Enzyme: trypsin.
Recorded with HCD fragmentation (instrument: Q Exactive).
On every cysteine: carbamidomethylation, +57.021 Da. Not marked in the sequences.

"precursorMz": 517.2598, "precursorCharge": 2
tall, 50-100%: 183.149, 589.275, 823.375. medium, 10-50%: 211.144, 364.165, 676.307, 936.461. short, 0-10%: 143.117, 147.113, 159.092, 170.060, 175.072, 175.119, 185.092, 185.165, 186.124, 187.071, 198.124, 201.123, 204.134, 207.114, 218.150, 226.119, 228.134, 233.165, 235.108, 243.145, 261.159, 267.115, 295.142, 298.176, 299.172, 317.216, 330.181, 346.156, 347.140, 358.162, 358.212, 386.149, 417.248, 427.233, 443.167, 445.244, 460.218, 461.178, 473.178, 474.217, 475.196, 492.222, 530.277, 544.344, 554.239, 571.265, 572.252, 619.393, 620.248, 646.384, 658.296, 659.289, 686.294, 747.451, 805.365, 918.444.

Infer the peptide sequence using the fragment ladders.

The precursor ion at m/z 517.2598 carries charge 2+, so its neutral mass is 1032.505 Da.

y-ion ladder, read starting at the C-terminus, from H2O plus a proton (19.018):
y1 147.113: +128.095 = K
y2 204.134: +57.021 = G
y3 364.165: +160.031 = C(+57.02)
y4 492.222: +128.057 = Q
y5 589.275: +97.053 = P
y6 676.307: +87.032 = S
y7 823.375: +147.068 = F
y8 936.461: +113.086 = L/I
Last y ion to whole peptide (MH+): 97.05 = P

Start at 1.007 (a proton) and follow the b series from the N-terminus:
b2 211.144: +210.137 = a gap, perhaps L/I + P
b3 358.212: +147.068 = F
b4 445.244: +87.032 = S

Peptide matched to the spectrum: PLFSPQCGK, computed mass 1032.506 Da. The ladders do not distinguish L from I.

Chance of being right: 0.99
Peaks accounted for: y1+ +K = 147.113, y2+ +G = 204.134, y3+ +C = 364.165, y4+ +Q = 492.222, y5+ +P = 589.275, y5++ = 295.142, y6+ +S = 676.307, y7+ +F = 823.375, y8+ +L = 936.461, b2+ +PL = 211.144, b3+ +F = 358.212, b4+ +S = 445.244, y2-H2O+ = 186.124, y3-H2O+ = 346.156, y3-NH3+ = 347.140, y4-NH3+ = 475.196, y5-NH3+ = 572.252, y6-H2O+ = 658.296, y7-H2O+ = 805.365, y8-H2O+ = 918.444, y8-NH3++ = 460.218, b4-H2O+ = 427.233, a2+ = 183.149, a4+ = 417.248, int(SP) = 185.092, int(PQ-CO) = 198.124, int(FS-CO) = 207.114, int(PQ) = 226.119, int(LF-CO) = 233.165, int(FS) = 235.108, int(LF) = 261.159, int(PQC) = 386.149, int(PQCG) = 443.167, int(SPQC) = 473.178